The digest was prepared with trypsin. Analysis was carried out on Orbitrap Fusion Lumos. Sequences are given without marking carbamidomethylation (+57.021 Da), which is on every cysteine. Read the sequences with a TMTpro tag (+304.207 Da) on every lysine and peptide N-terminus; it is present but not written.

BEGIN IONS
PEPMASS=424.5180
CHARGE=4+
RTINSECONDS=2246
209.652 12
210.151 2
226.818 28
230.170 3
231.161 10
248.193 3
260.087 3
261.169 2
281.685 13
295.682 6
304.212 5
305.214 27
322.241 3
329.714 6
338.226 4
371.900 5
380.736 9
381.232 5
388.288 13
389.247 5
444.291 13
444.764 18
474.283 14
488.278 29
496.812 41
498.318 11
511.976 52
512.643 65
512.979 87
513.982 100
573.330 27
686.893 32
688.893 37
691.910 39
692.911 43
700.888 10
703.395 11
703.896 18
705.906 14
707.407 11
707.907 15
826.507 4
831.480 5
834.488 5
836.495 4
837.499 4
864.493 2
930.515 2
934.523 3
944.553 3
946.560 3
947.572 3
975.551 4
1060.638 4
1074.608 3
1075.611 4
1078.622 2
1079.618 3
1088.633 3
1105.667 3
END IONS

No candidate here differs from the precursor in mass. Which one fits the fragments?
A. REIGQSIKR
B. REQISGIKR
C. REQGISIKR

A, which is REIGQSIKR. In terms of matched b and y ions, the counts are 9 for A, 6 for B and 7 for C.

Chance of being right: 0.99
Peak identities: y2++ = 304.212, y6++ = 496.812, b1++ = 231.161, b2++ = 295.682, b4++ = 380.736, b5++ = 444.764, b6 = 975.551, b6++ = 488.278, b7 = 1088.633, b2-NH3 = 573.330, a7 = 1060.638, cleaved tag = 305.214